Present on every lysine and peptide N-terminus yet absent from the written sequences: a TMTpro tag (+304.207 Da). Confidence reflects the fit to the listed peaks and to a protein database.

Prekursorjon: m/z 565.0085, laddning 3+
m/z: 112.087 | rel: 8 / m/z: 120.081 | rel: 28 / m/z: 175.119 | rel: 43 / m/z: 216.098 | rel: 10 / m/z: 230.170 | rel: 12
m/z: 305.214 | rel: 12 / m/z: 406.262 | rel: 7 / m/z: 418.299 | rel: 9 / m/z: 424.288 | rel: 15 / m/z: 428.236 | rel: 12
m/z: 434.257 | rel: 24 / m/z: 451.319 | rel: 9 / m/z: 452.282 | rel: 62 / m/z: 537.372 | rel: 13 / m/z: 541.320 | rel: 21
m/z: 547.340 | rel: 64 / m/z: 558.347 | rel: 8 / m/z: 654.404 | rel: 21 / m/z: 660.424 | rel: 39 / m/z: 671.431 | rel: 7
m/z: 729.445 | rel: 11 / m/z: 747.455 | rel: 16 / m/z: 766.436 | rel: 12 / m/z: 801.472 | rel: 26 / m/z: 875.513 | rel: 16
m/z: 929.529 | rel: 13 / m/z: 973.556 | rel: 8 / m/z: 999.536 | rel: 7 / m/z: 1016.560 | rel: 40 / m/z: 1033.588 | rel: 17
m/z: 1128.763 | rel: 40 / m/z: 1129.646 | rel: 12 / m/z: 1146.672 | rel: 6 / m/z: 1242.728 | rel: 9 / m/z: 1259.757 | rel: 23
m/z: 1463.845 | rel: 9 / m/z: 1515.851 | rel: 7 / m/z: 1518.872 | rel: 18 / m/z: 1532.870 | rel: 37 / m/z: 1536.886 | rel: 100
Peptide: ELISQFLLNRR
Posterior probability: 99%
Competing matches: none in contention
Mods: only the fixed ones
Elemental formula: C70[13C]7H130N20[15N]2O20
Calculated monoisotopic mass: 1692.0007 Da
Error: +1.7 ppm
Share of listed intensity explained: 58%
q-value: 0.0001
Protein match: Alpha-1-antitrypsin 1-4 (Serpina1d, Q00897)
Protein positions: 288-298
Neutral mass: 1692.004 Da
Order taken from the database: L8-R10
Peak assignments:
* 112.09 = imm. R-NH3
* 120.08 = imm. F
* 175.12 = y1
* 216.10 = int. SQ
* 305.21 = cleaved tag
* 406.26 = a1
* 428.24 = y3-NH3
* 434.26 = b1
* 541.32 = y4-NH3
* 547.34 = b2
* 558.35 = y4
* 654.40 = y5-NH3
* 660.42 = b3
* 671.43 = y5
* 729.45 = b4-H2O
* 747.46 = b4
* 801.47 = y6-NH3
* 875.51 = b5
* 929.53 = y7-NH3
* 1016.56 = y8-NH3
* 1033.59 = y8
* 1129.65 = y9-NH3
* 1146.67 = y9
* 1242.73 = y10-NH3
* 1259.76 = y10

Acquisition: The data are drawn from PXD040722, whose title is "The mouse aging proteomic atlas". The analysed material came from Mus musculus. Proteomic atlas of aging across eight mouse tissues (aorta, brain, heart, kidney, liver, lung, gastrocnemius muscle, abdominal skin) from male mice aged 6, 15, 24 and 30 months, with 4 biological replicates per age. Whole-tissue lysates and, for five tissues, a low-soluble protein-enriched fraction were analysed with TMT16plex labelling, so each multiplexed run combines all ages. Sample details: strain: C57BL/6J; genotype: wild type; mixed in run: ages 6, 15, 24 and 30 months. The protease used was trypsin. Note that the instrument was Orbitrap Fusion Lumos.